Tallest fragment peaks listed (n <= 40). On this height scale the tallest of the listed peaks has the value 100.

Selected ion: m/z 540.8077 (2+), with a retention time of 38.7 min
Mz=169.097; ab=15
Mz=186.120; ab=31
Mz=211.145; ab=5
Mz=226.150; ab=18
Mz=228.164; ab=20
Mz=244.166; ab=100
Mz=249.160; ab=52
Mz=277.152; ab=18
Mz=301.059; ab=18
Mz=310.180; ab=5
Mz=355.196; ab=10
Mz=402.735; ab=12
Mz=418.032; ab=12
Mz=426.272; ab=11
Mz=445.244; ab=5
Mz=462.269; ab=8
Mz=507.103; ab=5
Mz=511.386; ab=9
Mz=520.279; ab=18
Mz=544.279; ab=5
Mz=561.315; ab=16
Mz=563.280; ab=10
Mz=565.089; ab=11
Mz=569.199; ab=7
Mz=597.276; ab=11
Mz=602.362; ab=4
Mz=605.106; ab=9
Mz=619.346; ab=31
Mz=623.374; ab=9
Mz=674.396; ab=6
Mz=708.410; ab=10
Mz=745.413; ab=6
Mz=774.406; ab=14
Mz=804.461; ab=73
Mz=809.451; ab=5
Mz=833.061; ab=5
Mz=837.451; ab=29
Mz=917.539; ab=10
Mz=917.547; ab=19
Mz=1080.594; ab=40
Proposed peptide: YLK[+57.0215]VFEPK, probability 0.90
Modifications: carbamidomethylation on K3
Formula: C53H81N11O13
Precursor mass error: -0.6 ppm
Matched intensity: 56%
Source protein: AP-2 complex subunit mu (Ap2m1, P84092)
Location: 403-410
Order taken from the database: P7-K8
Assigned peaks: y2 at 244.166; y4 at 520.279; y5 at 619.346; y5++ at 310.180; y6 at 804.461; y6++ at 402.735; y7 at 917.547; b2 at 277.152; b3 at 462.269; b5 at 708.410; b6 at 837.451; y3-H2O at 355.196; b3-NH3 at 445.244; a2 at 249.160; a6 at 809.451

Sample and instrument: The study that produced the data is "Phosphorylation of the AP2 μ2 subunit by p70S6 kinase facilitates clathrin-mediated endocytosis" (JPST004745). Organism: Rattus rattus. The study asks whether p70S6 kinase phosphorylates the μ2 subunit (Ap2m1) of the endocytic adaptor complex AP2. Digestion was done with trypsin. Acquired on LTQ Orbitrap Elite.